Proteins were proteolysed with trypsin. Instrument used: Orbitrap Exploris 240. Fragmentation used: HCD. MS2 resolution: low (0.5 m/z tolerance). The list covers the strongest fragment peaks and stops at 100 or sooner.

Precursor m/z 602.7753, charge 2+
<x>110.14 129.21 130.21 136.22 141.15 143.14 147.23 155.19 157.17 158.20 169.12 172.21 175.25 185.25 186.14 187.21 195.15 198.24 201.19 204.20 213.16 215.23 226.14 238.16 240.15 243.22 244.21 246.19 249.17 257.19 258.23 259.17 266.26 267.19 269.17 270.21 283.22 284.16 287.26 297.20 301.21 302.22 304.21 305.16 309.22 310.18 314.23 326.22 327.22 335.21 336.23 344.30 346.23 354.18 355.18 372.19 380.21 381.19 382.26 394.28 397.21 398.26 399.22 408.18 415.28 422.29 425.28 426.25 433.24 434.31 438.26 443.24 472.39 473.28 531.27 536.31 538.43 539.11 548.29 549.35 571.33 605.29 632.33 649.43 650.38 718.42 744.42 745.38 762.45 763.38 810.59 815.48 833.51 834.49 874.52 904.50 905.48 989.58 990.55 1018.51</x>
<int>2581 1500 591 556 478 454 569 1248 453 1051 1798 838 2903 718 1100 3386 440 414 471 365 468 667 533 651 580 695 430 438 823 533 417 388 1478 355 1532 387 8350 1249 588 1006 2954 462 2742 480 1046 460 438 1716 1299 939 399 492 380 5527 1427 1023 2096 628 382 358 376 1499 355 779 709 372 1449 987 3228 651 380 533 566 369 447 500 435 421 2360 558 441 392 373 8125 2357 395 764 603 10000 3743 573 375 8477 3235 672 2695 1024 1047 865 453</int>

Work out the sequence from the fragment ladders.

The precursor at m/z 602.7753 with charge 2+ has a neutral mass of 1203.536 Da.

y ladder, read from the C-terminal end, beginning with water plus a proton (19.018):
y1 175.25: +156.23 = R
y2 304.21: +128.96 = E
y3 433.24: +129.03 = E
y4 548.29: +115.05 = D
y5 649.43: +101.14 = T
y6 762.45: +113.02 = L/I
y7 833.51: +71.06 = A
y8 904.50: +70.99 = A
y9 1018.51: +114.01 = N
What remains between the final y ion and the whole peptide (MH+)? 186.03 = possibly W, or A + D, or E + G, or S + V (order not shown)

Starting from a proton (1.007), the b series reads from the N-terminus:
b? 187.21: +186.20 = possibly W, or A + D, or E + G, or S + V (order not shown)
b? 301.21: +114.00 = N
b? 372.19: +70.98 = A
b? 443.24: +71.05 = A

These steps get as far as <gap 186.20>NAALTDEER, leaving the gaps open. Leu and Ile weigh the same, so both are written L.

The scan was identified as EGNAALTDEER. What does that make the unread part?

186.20 = EG (calculated 186.064)
Calculated mass 1203.537 Da; observed 1203.536 Da.

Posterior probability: 99%
Fragment ions:
* 175.25 = y1
* 304.21 = y2
* 433.24 = y3
* 548.29 = y4
* 649.43 = y5
* 762.45 = y6
* 833.51 = y7
* 904.50 = y8
* 1018.51 = y9
* 187.21 = b2
* 301.21 = b3
* 372.19 = b4
* 443.24 = b5
* 157.17 = y1-18
* 158.20 = y1-17
* 287.26 = y2-17
* 531.27 = y4-17
* 632.33 = y5-17
* 815.48 = y7-18
* 169.12 = b2-18
* 283.22 = b3-18
* 354.18 = b4-18
* 425.28 = b5-18
* 344.30 = a4
* 434.31 = y3 iso1
* 549.35 = y4 iso1
* 650.38 = y5 iso1
* 763.38 = y6 iso1
* 834.49 = y7 iso1
* 905.48 = y8 iso1